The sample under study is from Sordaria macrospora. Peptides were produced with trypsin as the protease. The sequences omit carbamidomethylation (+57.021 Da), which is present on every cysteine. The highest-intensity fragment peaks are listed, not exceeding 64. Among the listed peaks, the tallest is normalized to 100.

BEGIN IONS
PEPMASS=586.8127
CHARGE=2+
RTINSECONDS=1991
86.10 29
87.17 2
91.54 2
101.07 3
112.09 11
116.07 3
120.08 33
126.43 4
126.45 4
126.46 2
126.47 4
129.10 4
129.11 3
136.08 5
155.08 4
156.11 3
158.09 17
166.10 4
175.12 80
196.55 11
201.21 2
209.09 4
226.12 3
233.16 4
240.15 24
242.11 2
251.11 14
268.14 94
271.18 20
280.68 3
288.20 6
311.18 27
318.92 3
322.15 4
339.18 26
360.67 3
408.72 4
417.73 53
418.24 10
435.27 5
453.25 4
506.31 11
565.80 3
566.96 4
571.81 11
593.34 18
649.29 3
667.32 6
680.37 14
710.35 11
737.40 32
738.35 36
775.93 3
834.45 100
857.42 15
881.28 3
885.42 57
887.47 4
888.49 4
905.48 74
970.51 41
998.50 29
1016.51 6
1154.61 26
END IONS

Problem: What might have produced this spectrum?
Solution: [-17.0265]-QRAPGSSAFLR
Assignment confidence: 99%

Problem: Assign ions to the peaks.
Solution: 175.12: y_1, 288.20: y_2, 435.27: y_3, 506.31: y_4, 593.34: y_5, 680.37: y_6, 737.40: y_7, 834.45: y_8, 417.73: y_8 2+, 905.48: y_9, 453.25: y_9 2+, 268.14: b_2, 339.18: b_3, 667.32: b_7, 738.35: b_8, 885.42: b_9, 998.50: b_10, 158.09: y_1-NH3, 271.18: y_2-NH3, 418.24: y_3-NH3, 408.72: y_8-H2O 2+, 887.47: y_9-H2O, 251.11: b_2-NH3, 322.15: b_3-NH3, 360.67: b_8-H2O 2+, 240.15: a_2, 311.18: a_3, 710.35: a_8, 857.42: a_9, 970.51: a_10, 155.08: int PG, 226.12: int APG, 242.11: int PGS, 86.10: immonium L/I, 101.07: immonium Q, 112.09: immonium R-NH3, 120.08: immonium F, 129.11: immonium R

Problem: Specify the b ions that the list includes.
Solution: b2, b3, b7, b8, b9 and b10.

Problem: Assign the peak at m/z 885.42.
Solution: m/z 885.42 is identified as b_9, representing the first 9 residues (QRAPGSSAF), charge 1+.

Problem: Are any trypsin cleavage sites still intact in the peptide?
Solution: After R2; 1 in total.